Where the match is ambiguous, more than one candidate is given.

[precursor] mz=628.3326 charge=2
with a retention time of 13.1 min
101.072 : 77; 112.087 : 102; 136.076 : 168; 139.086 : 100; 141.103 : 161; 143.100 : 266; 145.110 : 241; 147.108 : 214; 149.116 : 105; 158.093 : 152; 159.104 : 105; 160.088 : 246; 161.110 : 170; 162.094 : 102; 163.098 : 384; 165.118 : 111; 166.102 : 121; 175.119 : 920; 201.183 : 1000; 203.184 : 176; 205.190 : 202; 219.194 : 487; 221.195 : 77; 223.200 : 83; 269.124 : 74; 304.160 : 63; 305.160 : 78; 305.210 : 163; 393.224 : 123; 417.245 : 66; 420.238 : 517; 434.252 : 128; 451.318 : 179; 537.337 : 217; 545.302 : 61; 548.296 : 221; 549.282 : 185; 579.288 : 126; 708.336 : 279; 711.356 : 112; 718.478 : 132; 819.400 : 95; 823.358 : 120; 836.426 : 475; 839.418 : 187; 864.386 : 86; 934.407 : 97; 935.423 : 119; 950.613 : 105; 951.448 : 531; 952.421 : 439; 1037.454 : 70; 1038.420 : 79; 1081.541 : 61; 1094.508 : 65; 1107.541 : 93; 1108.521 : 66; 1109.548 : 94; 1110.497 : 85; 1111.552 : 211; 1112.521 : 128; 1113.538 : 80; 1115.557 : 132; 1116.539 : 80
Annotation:
mz,ion
175.119,y1 +R
304.160,y2 +E
417.245,y3 +L
545.302,y4 +Q
836.426,y6 +QY
420.238,b1 +(+304.21)-D
548.296,b2 +Q
711.356,b3 +Y
839.418,b4 +Q
1081.541,b6 +LE
158.093,y1-NH3
819.400,y6-NH3
101.072,imm. Q
112.087,imm. R-NH3
136.076,imm. Y
305.210,cleaved tag
Candidates:
1. (+304.21)-DQYQLER, 99%
Mods: an iTRAQ 8-plex tag on the N-terminus
Monoisotopic mass: 1254.6511 Da
Precursor error: -0.4 ppm
Explained intensity: 29%
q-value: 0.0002
From protein: Peripherin (A0A3Q1EPX6)
Residues: 193-199
Observed mass: 1254.651 Da
Order not fixed by the main ion series: none

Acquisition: Sample: Acanthochromis polyacanthus. Sample conditions: material: whole brain; time: juvenile, 5 weeks old; extract: protein, tryptic peptides, SCX fractionated; mixed channels: control and elevated CO2 (short-term, long-term, inter-generational) for sensitive and tolerant parental phenotypes. Proteolysis was carried out with trypsin. Run on Q Exactive HF.